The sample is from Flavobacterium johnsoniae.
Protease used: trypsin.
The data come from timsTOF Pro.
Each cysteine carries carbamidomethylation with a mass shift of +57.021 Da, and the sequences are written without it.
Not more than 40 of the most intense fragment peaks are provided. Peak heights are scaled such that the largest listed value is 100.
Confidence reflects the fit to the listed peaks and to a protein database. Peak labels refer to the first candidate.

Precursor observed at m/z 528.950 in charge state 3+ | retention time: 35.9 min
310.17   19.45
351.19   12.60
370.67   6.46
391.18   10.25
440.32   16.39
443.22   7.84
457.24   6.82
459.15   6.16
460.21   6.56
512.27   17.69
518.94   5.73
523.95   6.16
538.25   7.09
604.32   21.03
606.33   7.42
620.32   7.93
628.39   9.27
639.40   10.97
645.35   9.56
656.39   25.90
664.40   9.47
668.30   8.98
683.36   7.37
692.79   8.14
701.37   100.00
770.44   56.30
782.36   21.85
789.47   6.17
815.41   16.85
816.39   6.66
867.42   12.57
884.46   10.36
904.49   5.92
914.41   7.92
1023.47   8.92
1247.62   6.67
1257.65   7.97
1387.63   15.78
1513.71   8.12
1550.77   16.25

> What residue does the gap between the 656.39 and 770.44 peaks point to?
That is a gap of 114.05, so it matches asparagine (N) (residue mass 114.04).

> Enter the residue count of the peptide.
The peptide has 13 residues.

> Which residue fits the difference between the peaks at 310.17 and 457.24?
The step is 147.07; phenylalanine (F) has residue mass 147.07 and matches it.

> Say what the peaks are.
310.17 [y2]; 351.19 [y5 2+]; 440.32 [b4]; 457.24 [y3]; 604.32 [y4]; 656.39 [b6]; 701.37 [y5]; 770.44 [b7]; 815.41 [y6]; 1257.65 [b11-H2O]

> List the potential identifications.
KVVLSENNPFFYK
Posterior probability: 0.99

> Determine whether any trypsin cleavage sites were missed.
Missed sites: 1, after K1.

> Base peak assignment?
That's y5 at m/z 701.37, in other words the last 5 residues (PFFYK), charge 1+.

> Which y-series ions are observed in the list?
y2, y3, y4, y5 and y6.

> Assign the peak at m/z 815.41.
You are looking at y6 at m/z 815.41, which corresponds to the last 6 residues (NPFFYK), charge 1+.